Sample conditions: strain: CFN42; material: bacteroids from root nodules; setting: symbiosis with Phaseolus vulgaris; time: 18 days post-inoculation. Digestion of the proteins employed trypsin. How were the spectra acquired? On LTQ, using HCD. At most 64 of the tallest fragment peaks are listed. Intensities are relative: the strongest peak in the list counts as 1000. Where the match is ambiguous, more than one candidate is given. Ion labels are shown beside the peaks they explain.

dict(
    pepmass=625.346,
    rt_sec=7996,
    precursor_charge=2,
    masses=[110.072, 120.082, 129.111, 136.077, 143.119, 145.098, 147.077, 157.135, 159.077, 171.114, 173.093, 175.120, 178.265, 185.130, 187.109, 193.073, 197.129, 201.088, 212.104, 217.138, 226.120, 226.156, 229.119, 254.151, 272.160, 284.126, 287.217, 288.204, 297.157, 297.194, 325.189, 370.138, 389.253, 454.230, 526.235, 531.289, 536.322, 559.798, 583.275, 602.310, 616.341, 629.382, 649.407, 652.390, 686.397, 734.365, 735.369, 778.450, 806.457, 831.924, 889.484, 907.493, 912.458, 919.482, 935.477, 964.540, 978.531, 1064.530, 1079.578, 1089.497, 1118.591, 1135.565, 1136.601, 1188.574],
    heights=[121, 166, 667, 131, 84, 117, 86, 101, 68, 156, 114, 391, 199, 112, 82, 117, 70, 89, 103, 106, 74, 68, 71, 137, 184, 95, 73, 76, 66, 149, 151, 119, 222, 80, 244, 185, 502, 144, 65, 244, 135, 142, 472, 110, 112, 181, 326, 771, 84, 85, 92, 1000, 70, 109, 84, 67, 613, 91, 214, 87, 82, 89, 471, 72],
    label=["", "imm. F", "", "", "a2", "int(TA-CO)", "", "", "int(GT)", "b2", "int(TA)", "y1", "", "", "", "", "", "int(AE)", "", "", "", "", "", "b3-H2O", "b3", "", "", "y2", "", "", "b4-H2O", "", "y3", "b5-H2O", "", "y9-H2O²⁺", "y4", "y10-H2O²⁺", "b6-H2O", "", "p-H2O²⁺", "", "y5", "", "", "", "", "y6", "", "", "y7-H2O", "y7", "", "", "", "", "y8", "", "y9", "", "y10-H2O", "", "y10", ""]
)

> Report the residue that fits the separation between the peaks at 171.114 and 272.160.
It works out to 101.046, which fits threonine (T) (residue mass 101.048).

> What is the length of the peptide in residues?
Length: 11 residues.

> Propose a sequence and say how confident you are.
LGTAEELFTIR (secure, 99%)

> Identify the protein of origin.
2-oxoadipate dioxygenase/decarboxylase (RHE_CH04053, Q2K2Y9), residues 74 to 84.

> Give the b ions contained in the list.
b2 and b3.

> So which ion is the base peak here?
The ion y7 gives the peak at m/z 907.493; it corresponds to the last 7 residues (EELFTIR), charge 1+.